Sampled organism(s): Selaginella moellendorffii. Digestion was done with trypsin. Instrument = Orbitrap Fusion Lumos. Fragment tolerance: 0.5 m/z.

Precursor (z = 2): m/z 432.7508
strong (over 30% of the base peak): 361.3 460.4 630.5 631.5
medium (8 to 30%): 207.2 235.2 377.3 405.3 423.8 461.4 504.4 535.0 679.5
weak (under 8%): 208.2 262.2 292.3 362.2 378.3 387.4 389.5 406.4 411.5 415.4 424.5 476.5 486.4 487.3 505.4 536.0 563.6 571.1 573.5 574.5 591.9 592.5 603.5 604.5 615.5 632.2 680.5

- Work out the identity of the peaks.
  262.2  y2 +SR
361.3  y3 +V
460.4  y4 +V
573.5  y5 +L
630.5  y6 +G
235.2  b2 +SF
292.3  b3 +G
405.3  b4 +L
504.4  b5 +V
603.5  b6 +V
387.4  b4-H2O
486.4  b5-H2O
207.2  a2
377.3  a4
423.8  p-H2O^2+
362.2  y3 isotope
406.4  b4 isotope
461.4  y4 isotope
487.3  b5-H2O isotope
505.4  b5 isotope
604.5  b6 isotope
631.5  y6 isotope

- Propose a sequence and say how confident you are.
  SFGLVVSR [firm]

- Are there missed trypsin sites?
  The peptide contains none.

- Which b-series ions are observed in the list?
  b2, b3, b4, b5 and b6.

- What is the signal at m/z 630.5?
  The identity of the m/z 630.5 peak is y6: the last 6 residues (GLVVSR), charge 1+.